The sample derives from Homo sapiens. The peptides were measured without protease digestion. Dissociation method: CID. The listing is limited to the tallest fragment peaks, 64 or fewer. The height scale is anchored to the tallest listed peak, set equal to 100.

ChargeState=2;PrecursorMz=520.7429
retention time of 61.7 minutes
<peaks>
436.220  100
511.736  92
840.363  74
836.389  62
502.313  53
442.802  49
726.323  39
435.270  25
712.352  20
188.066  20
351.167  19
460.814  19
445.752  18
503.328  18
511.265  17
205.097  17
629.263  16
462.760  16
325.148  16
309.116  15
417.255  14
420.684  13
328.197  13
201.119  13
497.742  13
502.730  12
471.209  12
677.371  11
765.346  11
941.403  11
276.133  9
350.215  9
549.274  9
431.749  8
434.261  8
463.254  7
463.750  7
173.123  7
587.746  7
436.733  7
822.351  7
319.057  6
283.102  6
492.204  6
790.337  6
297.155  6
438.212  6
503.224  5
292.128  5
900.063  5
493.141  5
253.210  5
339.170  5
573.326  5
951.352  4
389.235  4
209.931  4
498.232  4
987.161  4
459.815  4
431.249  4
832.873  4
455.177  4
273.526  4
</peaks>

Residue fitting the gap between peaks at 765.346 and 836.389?
Observed difference: 71.043. Matching residue: alanine (A). Residue mass: 71.037.

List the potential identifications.
1. VTNPHTDAW - firm, 99%

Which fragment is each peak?
201.119: b2
205.097: y1
276.133: y2
297.155: b3-H2O
420.684: y7(2+)
471.209: y8(2+)
492.204: y4
511.736: precursor-H2O(2+)
549.274: b5
629.263: y5
726.323: y6
765.346: b7
822.351: y7-H2O
836.389: b8
840.363: y7
941.403: y8

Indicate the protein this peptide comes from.
Growth arrest and DNA damage-inducible protein GADD45 beta (GADD45B, O75293), residues 122 to 130.

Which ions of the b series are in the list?
b2, b5, b7 and b8.

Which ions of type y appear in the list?
y1, y2, y4, y5, y6, y7 and y8.

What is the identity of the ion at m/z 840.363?
Ion: y7. m/z: 840.363. Corresponds to the last 7 residues (NPHTDAW), charge 1+.